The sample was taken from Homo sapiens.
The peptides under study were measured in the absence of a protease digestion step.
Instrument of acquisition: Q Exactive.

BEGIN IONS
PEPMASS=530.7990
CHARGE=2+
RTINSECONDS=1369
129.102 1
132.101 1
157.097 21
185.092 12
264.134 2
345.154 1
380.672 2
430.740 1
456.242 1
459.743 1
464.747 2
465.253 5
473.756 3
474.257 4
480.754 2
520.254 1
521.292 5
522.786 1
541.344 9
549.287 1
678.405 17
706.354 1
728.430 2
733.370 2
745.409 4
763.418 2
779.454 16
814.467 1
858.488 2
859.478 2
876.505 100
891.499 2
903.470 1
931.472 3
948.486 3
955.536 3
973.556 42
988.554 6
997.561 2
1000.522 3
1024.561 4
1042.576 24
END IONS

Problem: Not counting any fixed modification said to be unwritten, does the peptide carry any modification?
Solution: No reportable modification.

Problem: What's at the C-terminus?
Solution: The residue is leucine or isoleucine (L/I).

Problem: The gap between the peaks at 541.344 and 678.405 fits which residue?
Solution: Spacing 137.061 -> histidine (H), residue mass 137.059.

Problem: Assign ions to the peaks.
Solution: y1 132.101 | y5 541.344 | y6 678.405 | y7 779.454 | y8 876.505 | y9 973.556 | b2 185.092 | b5 520.254 | b7 733.370 | b9 2+ 465.253 | y8-H2O 858.488 | y8-NH3 859.478 | y9-H2O 955.536 | b3-H2O 264.134 | b9-H2O 2+ 456.242 | a2 157.097 | int(PTHGR) 549.287

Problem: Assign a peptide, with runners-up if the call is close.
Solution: SPPTHGRPVI
Probability: 99%

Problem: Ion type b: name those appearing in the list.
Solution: b2, b5, b7 and b9.

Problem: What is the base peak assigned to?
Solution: The peak at m/z 876.505 is y8: the last 8 residues (PTHGRPVI), charge 1+.

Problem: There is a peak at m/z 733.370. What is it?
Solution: m/z 733.370 is b7: the first 7 residues (SPPTHGR), charge 1+.

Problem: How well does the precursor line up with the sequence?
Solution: Calc. m/z 530.7985, error +0.9 ppm.